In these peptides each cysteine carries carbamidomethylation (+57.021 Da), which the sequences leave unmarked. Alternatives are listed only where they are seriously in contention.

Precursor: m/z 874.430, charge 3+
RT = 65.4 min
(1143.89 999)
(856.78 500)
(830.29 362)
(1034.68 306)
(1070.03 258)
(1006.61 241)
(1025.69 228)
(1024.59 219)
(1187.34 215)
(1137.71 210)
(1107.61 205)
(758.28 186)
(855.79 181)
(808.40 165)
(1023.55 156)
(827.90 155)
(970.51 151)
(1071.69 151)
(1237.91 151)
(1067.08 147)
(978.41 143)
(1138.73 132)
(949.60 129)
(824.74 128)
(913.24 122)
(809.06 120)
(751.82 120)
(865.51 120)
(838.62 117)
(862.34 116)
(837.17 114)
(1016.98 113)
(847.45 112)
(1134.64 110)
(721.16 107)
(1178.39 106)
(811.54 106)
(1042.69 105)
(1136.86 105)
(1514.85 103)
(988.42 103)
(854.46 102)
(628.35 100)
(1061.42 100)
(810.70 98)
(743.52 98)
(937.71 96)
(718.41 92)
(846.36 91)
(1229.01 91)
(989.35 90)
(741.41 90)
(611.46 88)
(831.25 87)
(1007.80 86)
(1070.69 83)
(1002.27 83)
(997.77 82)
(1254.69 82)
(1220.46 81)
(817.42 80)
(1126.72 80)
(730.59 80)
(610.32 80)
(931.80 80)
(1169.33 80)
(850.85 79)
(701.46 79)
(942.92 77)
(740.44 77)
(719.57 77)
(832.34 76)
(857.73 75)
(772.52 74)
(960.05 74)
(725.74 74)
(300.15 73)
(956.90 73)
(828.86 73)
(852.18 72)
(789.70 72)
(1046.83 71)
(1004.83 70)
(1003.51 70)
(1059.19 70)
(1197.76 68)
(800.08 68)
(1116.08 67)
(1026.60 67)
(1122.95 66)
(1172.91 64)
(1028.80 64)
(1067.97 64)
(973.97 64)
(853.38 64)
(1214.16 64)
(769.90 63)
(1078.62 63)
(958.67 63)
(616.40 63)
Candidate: AVEQAELNGLNDFLTGPNAIAFSTE
Confidence: fairly high, 90%
Modified residues: none
Bond coverage: 13 of 24
Neutral mass: 2620.268 Da
Cleavage: one end was not made by the enzyme
Residues the ladder does not order: A1-E3, Q4-E6, N8-D12, P17-A19, A21-F22
Assignments: 949.60 (y9), 1006.61 (y10), 1107.61 (y11), 300.15 (b3), 628.35 (b6), 741.41 (b7), 1254.69 (b12), 701.46 (b13(2+)), 1514.85 (b14), 758.28 (b14(2+)), 837.17 (b16(2+)), 978.41 (b19(2+)), 1034.68 (b20(2+)), 1143.89 (b22(2+)), 1187.34 (b23(2+)), 1237.91 (b24(2+)), 1134.64 (b22-18(2+)), 1178.39 (b23-18(2+)), 1025.69 (b10 or b20-18(2+)), 1007.80 (y10 13C)

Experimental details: The sample material stems from Bacillus subtilis subsp. subtilis str. 168. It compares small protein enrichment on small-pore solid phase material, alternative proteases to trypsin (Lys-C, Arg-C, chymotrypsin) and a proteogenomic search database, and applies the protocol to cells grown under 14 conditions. Recorded for this sample: strain: 168 trp+; material: cells (intracellular proteins); extract: Arg-C digest; method: LTQ Orbitrap Elite, CID. The digestion used trypsin. Fragmentation | CID. Fragments were measured at unit resolution, so match them within 0.5 m/z.